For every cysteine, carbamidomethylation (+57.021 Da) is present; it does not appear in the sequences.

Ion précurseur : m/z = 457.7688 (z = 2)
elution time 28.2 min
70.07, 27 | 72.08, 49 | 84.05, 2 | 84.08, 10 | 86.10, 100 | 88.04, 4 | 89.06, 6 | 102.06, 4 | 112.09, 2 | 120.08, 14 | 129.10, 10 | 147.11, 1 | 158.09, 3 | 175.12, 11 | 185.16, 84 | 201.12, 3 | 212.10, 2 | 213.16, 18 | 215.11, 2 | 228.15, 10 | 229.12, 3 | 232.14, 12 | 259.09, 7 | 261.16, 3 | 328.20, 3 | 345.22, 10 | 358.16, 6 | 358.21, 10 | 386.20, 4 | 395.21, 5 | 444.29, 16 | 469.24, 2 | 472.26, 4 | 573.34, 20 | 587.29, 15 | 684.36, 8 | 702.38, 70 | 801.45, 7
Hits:
#1 LVEEVLGR (99%)
PTMs: none
Formula: C40H71N11O13
Share of listed intensity explained: 78%
Backbone bonds with an ion: 7 of 7
Protein match: Heat shock protein (LMXM_18_1370, E9ARS1)
Location: 359-366
Taxon: Leishmania mexicana
Precursor neutral mass: 913.523 Da
Explained peaks: 175.12 -> y1, 232.14 -> y2, 345.22 -> y3, 444.29 -> y4, 573.34 -> y5, 702.38 -> y6, 801.45 -> y7, 213.16 -> b2, 158.09 -> y1-NH3, 215.11 -> y2-NH3, 328.20 -> y3-NH3, 684.36 -> y6-H2O, 185.16 -> a2, 201.12 -> internal-VE-CO, 229.12 -> internal-VE, 259.09 -> internal-EE, 358.16 -> internal-VEE, 72.08 -> V immonium, 84.05 -> E-H2O immonium, 86.10 -> L/I immonium, 102.06 -> E immonium, 112.09 -> R-NH3 immonium

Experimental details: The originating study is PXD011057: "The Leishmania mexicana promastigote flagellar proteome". Origin (species): Leishmania mexicana MHOM/GT/2001/U1103. Conditions of this sample: run type: fraction series; time: promastigote stage; material: deflagellated cell bodies; extract: detergent-soluble (1% octylglucoside supernatant); fraction: gel slice 3. The proteins underwent trypsin digestion. Note that the instrument was Q Exactive.